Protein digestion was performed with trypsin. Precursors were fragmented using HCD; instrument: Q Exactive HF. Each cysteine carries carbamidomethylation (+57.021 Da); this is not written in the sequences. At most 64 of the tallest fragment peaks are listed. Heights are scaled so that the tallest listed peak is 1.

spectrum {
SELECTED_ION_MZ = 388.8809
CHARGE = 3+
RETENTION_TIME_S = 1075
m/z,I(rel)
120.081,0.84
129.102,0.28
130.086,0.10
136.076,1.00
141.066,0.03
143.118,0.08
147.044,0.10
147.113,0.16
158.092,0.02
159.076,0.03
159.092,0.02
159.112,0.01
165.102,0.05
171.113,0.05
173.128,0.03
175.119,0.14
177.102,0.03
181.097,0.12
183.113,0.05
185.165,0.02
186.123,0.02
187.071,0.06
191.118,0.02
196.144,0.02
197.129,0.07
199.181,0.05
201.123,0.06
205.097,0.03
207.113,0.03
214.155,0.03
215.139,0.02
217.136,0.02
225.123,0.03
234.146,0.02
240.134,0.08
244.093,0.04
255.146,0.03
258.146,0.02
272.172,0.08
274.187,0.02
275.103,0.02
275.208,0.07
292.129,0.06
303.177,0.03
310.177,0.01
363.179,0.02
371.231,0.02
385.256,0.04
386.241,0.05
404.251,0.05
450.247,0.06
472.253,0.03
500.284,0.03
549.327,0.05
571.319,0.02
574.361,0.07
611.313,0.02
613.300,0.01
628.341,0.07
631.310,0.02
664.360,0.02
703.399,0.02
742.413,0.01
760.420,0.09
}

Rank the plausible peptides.
YQLGEGIEKK
Posterior probability: 0.99

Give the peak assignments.
y1 at 147.113, y2 at 275.208, y3 at 404.251, y5 at 574.361, y6 at 703.399, y7 at 760.420, b2 at 292.129, y1-18 at 129.102, y1-17 at 130.086, y3-18 at 386.241, y7-18 at 742.413, b2-17 at 275.103, internal GEG at 244.093, internal IEK at 371.231, immonium Y at 136.076

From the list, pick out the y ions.
y1, y2, y3, y5, y6 and y7.